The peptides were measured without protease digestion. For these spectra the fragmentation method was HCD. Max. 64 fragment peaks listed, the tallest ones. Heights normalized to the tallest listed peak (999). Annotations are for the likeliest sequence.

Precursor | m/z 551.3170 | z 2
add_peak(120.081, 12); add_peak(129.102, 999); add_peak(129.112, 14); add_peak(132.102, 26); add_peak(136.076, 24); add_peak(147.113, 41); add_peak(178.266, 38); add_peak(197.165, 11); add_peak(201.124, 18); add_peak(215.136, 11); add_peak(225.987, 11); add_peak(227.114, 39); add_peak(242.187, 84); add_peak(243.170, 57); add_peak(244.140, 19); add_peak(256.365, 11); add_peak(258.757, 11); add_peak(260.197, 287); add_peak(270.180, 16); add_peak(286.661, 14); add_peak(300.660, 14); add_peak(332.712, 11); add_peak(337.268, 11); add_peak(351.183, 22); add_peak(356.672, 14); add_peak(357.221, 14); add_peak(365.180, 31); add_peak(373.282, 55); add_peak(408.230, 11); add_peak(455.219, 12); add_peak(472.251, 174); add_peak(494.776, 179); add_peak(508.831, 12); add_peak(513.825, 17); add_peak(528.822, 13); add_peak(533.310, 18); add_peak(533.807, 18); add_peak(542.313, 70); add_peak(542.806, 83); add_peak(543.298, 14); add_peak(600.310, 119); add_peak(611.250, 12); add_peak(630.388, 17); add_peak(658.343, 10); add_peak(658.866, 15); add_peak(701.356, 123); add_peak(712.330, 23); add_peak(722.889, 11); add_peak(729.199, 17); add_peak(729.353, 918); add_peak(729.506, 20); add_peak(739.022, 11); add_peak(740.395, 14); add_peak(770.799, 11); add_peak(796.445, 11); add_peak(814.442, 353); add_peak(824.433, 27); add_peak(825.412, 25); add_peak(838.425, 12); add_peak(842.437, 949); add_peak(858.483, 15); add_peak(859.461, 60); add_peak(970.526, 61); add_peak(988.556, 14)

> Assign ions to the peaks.
y1+ 132.102, y2+ 260.197, y3+ 373.282, y5+ 630.388, y7+ 858.483, b2+ 244.140, b3+ 357.221, b4+ 472.251, b5+ 600.310, b5++ 300.660, b6+ 729.353, b6++ 365.180, b7+ 842.437, b8+ 970.526, y2-H2O+ 242.187, y2-NH3+ 243.170, b2-NH3+ 227.114, b4-NH3+ 455.219, b6-NH3+ 712.330, b6-NH3++ 356.672, b7-H2O+ 824.433, b7-NH3+ 825.412, a6+ 701.356, a7+ 814.442, precursor-H2O++ 542.313, precursor-NH3++ 542.806

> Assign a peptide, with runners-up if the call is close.
  SRLDQELKL [0.99]

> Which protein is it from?
Small ribosomal subunit protein uS4 (RPS9, P46781), residues 23 to 31.